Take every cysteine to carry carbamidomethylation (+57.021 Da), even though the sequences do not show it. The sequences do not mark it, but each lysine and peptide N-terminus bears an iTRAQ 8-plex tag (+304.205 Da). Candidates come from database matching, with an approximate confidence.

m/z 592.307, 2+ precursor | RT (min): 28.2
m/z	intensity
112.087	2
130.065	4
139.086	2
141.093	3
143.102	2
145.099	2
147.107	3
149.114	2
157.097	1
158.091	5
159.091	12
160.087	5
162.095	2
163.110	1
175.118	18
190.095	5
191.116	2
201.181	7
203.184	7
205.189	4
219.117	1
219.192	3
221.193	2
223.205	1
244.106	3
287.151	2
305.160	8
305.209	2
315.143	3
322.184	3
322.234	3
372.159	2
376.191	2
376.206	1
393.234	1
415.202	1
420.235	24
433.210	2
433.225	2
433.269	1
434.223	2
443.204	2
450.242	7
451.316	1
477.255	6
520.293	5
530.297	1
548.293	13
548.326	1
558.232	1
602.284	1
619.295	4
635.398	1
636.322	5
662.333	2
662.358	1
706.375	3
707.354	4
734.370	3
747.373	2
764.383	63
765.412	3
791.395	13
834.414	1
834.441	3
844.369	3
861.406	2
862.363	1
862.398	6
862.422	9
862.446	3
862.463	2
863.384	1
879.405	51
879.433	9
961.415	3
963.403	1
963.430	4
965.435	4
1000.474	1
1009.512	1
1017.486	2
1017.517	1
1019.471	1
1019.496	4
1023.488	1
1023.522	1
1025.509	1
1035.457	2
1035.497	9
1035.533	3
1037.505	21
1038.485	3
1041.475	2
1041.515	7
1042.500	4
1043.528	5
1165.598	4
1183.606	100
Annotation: 175.118 (y1 +R), 322.184 (y2 +F), 450.242 (y4 +GA), 636.322 (y5 +W), 707.354 (y6 +A), 764.383 (y7 +G), 420.235 (b1 +D), 477.255 (b2 +G), 548.293 (b3 +A), 734.370 (b4 +W), 791.395 (b5 +G), 862.446 (b6 +A), 1009.512 (b7 +F), 158.091 (y1-NH3), 305.160 (y2-NH3), 376.191 (y3-NH3), 433.225 (y4-NH3), 619.295 (y5-NH3), 520.293 (a3), 706.375 (a4), 1183.606 (precursor), 315.143 (GAW internal), 112.087 (immonium R-NH3), 159.091 (immonium W), 305.209 (whole tag)
Possible peptides:
  DGAWGAFR 0.99
Mods: only the fixed ones
Molecular formula: C47[13C]7H78N15[15N]O14
Theoretical neutral mass: 1182.6089 Da
Explained intensity: 54%
Protein: Fatty acid synthase (Fasn, P19096)
Organism: Mus musculus
Precursor neutral mass: 1182.599 Da
Order taken from the database: none

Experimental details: Species sampled: Mus musculus. Recorded for this sample: material: cultured fibroblast cells; time: 24 h treatment; medium: DMEM with 10% fetal bovine serum; mixed in run: normal NIH-3T3 and Ras-transformed NIH-3T3 cells treated with vehicle (DMSO), geldanamycin, PU-H71 or pochoxime A. The digestion used trypsin. Spectra were acquired on TripleTOF 5600.